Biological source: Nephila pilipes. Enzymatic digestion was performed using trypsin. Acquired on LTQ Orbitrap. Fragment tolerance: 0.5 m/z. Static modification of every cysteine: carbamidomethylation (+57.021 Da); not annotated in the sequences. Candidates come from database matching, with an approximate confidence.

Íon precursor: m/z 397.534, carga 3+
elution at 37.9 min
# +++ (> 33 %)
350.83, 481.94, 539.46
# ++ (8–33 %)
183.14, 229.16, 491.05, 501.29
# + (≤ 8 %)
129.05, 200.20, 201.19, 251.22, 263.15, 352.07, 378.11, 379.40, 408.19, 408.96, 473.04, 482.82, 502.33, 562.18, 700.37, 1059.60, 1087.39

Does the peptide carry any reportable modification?
Modifications to report: none.

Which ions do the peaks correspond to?
y4 501.29, y6 +AK 700.37, y6^2 350.83, y7^2 +D 408.19, y8^2 +F 481.94, y9^2 +D 539.46, b2 +LD 229.16, b4 +FD 491.05, b5 +A 562.18, y1-H2O 129.05, y9-H2O 1059.60, a2 201.19, y4 13C 502.33

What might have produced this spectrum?
LDFDAKPCPK - almost certain, 99%

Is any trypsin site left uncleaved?
No.

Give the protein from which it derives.
Spider venom protein (NPIL_327901, A0A8X6UKS0), residues 49 to 58.

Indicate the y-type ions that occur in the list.
y4, y6, y7, y8 and y9.